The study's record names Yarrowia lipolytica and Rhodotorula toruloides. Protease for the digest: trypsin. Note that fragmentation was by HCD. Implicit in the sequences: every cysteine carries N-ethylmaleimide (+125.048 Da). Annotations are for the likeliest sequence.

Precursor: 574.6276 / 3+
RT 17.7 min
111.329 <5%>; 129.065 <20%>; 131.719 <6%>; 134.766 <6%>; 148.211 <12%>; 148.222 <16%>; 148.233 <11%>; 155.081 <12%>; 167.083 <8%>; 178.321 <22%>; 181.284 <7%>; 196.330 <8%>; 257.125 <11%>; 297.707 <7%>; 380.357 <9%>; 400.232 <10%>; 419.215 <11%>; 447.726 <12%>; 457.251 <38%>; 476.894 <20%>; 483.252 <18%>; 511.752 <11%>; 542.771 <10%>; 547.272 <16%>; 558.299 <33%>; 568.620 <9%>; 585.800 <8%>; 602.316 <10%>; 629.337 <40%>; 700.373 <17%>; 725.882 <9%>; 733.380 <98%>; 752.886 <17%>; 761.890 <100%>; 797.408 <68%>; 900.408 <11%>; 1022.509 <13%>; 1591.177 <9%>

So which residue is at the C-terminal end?
R, that is, arginine.

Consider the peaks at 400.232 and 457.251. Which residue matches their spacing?
The two peaks differ by 57.019; this matches glycine (G), residue mass 57.021.

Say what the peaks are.
129.065 → b2
155.081 → int. GP
257.125 → b4
400.232 → y3
457.251 → y4
511.752 → b12++
547.272 → b13++
558.299 → y5
568.620 → precursor-H2O+++
629.337 → y6
700.373 → y7
733.380 → y15++
752.886 → y16-H2O++
761.890 → y16++
797.408 → y17++
1022.509 → b12

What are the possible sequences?
GAAGPARPAGSQ[Deamidated]AATGPQR 85%

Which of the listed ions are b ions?
b2, b4, b12 and b13.

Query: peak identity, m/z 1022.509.
m/z 1022.509: b12, the first 12 residues (GAAGPARPAGSQ), charge 1+.

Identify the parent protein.
Pre-mRNA-splicing factor PRP46 (FGENESH: predicted gene_1.361, A0A0K3C7P3, Rhodotorula toruloides), residues 70 to 88.